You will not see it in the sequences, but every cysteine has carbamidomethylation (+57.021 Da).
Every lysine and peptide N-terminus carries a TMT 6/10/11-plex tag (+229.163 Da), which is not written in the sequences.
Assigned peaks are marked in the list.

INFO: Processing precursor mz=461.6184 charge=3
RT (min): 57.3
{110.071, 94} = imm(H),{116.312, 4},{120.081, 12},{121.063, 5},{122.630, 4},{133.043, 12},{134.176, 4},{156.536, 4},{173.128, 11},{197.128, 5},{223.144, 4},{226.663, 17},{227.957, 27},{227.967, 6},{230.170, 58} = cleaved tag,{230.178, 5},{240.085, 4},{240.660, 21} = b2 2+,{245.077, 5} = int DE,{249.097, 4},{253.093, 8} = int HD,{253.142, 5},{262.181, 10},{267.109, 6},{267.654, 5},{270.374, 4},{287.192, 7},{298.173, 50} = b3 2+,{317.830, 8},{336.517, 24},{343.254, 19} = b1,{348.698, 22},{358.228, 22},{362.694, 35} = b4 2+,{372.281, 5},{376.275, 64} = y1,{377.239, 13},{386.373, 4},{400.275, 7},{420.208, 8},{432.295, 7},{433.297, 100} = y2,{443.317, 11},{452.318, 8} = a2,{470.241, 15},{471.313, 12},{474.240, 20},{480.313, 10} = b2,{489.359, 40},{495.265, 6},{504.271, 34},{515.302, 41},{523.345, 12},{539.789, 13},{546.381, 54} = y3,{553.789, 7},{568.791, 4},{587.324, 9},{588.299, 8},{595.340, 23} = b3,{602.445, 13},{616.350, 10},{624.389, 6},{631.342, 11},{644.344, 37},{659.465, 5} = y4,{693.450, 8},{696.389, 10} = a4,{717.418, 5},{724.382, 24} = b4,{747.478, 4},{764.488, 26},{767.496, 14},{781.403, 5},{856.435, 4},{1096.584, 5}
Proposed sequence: LHDEILGK
ID confidence: 99%
Close rivals: none found
Modified residues: only the fixed ones | Calculated monoisotopic mass: 1381.8335 Da | Mass error: -0.1 ppm | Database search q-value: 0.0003 | From protein: Short stop, isoform H (shot, A1Z9J3) | Location: 6707-6714 | Measured neutral mass: 1381.833 Da | Stretches of unproven order: none

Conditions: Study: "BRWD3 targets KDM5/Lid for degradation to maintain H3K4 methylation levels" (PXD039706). Sampled organism(s): Drosophila melanogaster. Recorded for this sample: material: embryos; time: 18-24 h after egg laying; extract: anti-HA immunoprecipitation; mixed conditions: BRWD3-HA IP and Oregon-R control IP, 3 replicates each. Digestion enzyme: trypsin. MS2 spectra: HCD, acquired on Orbitrap Fusion.